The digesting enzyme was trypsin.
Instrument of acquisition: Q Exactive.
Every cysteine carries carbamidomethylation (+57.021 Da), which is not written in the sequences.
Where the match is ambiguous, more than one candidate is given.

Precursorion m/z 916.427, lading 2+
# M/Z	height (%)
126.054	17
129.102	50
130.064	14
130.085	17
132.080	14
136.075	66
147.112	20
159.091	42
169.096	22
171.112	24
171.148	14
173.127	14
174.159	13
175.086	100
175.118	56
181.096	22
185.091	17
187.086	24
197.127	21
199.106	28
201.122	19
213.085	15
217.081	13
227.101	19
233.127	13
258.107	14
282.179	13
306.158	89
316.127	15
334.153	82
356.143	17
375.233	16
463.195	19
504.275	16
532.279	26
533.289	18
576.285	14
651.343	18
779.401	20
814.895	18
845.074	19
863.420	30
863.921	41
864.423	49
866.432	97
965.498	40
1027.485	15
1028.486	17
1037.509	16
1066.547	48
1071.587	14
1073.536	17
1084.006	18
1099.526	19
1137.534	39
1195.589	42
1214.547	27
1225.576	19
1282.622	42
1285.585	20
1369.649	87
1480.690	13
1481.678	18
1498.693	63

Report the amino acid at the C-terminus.
The residue is arginine (R).

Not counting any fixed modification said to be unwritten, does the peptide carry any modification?
No modification to report.

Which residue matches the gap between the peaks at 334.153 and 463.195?
With a residue mass of 129.043, glutamate (E) matches the gap of 129.042.

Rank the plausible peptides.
{"FWESSETVSQFETVR": "very high"}

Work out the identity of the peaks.
Imm-W (159.091) | internal-TV-CO (173.127) | y(1) (175.118) | internal-TV (201.122) | internal-ES (217.081) | a(2) (306.158) | internal-WE (316.127) | b(2) (334.153) | y(3) (375.233) | b(3) (463.195) | y(4) (504.275) | y(5) (651.343) | y(6) (779.401) | y(7) (866.432) | y(8) (965.498) | y(9) (1066.547) | y(10) (1195.589) | y(11) (1282.622) | y(12) (1369.649) | y(13)-H2O (1480.690) | y(13)-NH3 (1481.678) | y(13) (1498.693)

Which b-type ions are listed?
b2 and b3.

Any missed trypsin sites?
No, none.